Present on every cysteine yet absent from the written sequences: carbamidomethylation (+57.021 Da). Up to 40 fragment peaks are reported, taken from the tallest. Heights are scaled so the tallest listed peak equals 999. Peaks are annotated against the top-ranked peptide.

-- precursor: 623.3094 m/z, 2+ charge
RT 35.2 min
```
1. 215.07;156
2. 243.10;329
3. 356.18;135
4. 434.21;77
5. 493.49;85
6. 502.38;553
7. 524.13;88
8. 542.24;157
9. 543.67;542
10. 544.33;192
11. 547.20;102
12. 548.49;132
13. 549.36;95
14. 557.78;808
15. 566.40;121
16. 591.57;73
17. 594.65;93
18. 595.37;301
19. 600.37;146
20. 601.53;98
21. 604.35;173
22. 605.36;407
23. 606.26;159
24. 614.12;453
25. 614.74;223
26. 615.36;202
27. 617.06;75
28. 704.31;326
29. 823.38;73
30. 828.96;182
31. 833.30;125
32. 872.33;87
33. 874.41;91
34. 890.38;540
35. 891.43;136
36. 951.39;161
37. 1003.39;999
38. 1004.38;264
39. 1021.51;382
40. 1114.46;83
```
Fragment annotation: 1003.39 -> y9 | 557.78 -> b10²⁺ or y10-H2O²⁺ | 502.38 -> y9²⁺ | 890.38 -> y8 | 614.12 -> parent-H2O²⁺ | 243.10 -> b2 | 704.31 -> y6 | 1004.38 -> y9 M+1 | 951.39 -> b9 | 542.24 -> b5 or y4-H2O | 215.07 -> a2 | 891.43 -> y8 M+1 | 356.18 -> b3 | 833.30 -> y7 | 872.33 -> y8-H2O | 1114.46 -> b10 | 823.38 -> b8
Proposed sequence: LELGESGHQYL (firm, 99%)
Mods: none
Calculated mass: 1244.6037 Da
Intensity explained: 57%
Residues whose order the peaks leave open: L1-E2, S6-H8

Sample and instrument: Run on Orbitrap Fusion ETD, fragmented with CID. Fragment masses are of low resolution, good to about 0.5 m/z. No biological sample was used; the peptides were synthesised.